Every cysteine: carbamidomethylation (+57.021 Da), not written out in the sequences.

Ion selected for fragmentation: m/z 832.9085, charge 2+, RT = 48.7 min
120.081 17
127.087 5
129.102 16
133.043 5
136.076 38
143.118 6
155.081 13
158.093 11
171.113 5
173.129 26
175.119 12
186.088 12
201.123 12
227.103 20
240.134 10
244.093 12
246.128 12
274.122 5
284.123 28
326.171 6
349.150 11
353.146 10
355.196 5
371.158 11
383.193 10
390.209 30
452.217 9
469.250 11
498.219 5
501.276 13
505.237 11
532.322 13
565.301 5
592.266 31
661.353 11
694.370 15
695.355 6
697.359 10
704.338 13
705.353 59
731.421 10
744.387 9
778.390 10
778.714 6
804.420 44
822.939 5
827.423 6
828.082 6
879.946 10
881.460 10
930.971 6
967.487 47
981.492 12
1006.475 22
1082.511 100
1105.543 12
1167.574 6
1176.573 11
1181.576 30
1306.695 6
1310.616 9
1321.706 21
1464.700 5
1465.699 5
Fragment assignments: y1 (175.119), y4 (390.209), y5 (505.237), y6 (592.266), y7 (705.353), y8 (804.420), y9 (967.487), y10 (1082.511), y11 (1181.576), y12 (1310.616), y13 2+ (704.338), y14 (1464.700), b2 (201.123), b4 (355.196), y1-NH3 (158.093), b3-H2O (240.134), b6-H2O (565.301), a2 (173.129), GP-CO internal (127.087), GP internal (155.081), PE internal (227.103), GPE internal (284.123), PEV internal (326.171), SGPE internal (371.158), GPEV internal (383.193), immonium Y (136.076), y14 isotope (1465.699)
Shortlist:
1. LSGPEVDYVLSDSGAR	99%
Modifications: none
Monoisotopic mass: 1663.8053 Da
Error: -1.7 ppm
Intensity explained: 62%
Bond coverage: 12 of 15
Protein match: Acyl-CoA synthetase (Long-chain-fatty-acid--CoA ligase) (FRAAL3400, Q0RKB4)
Stretches of unproven order: L1-S2, S13-A15
Probable co-eluting peptide: GISACAVCDGAAPIFR/2 at m/z 832.90, with b2 (171.113), y4 (532.322), y7 (731.421), y9 (1006.475), y10 (1105.543), y11 (1176.573)

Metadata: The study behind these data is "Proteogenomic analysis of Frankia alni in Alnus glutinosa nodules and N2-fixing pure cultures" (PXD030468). Sampled organism(s): Frankia alni. Recorded for this sample: strain: ACN14a. Digestion of the proteins employed trypsin. Instrument for these spectra: Q Exactive HF.